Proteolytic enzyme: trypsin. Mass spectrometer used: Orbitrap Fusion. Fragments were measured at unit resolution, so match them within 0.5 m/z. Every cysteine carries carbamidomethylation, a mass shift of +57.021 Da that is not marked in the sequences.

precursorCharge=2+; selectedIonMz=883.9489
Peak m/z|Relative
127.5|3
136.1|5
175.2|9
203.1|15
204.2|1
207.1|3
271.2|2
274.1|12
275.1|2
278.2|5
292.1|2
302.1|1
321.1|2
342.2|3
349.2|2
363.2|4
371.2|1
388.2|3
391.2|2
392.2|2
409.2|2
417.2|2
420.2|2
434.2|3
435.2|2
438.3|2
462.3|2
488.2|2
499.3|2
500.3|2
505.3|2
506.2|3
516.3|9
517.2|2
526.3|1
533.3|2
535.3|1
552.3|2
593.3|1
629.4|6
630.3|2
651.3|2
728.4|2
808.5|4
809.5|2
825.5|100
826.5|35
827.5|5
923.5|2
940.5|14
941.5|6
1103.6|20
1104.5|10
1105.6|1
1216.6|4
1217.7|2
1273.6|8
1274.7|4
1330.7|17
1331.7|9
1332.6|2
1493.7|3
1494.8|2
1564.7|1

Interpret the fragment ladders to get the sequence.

The precursor, m/z 883.9489 with charge state 2+, has neutral mass 1765.883 Da.

y ions: C-terminus first, starting mass water plus a proton (19.018):
y1 175.2: +156.2 = R
y3 388.2: +213.0 = a gap (could be G + R, or N + V, in either order)
y4 516.3: +128.1 = K/Q
y5 629.4: +113.1 = L/I
y6 728.4: +99.0 = V
y7 825.5: +97.1 = P
y8 940.5: +115.0 = D
y9 1103.6: +163.1 = Y
y10 1216.6: +113.0 = L/I
y11 1273.6: +57.0 = G
y12 1330.7: +57.1 = G
From the last y ion up to MH+: 436.2 = a gap, not read here

The steps fix <gap 436.2>GGLYDPVL(K/Q)<gap 213.0>R, where a mass stands for residues that they leave open. L = Leu or Ile.

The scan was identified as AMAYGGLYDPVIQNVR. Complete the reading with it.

- AMAY: calculated 436.178, observed 436.2
- NV: calculated 213.111, observed 213.0
The whole peptide comes to 1765.882 Da, against 1765.883 measured.

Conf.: very strong, 99%
What each peak is: 136.1 imm Y; 175.2 y1; 203.1 b2; 274.1 b3 or y2; 388.2 y3; 516.3 y4; 517.2 y4 13C; 552.3 y9++; 629.4 y5; 630.3 y5 13C; 728.4 y6; 808.5 y7-NH3; 825.5 y7; 826.5 y7 13C; 940.5 y8; 941.5 y8 13C; 1103.6 y9; 1104.5 y9 13C; 1216.6 y10; 1217.7 y10 13C; 1273.6 y11; 1274.7 y11 13C; 1330.7 y12; 1331.7 y12 13C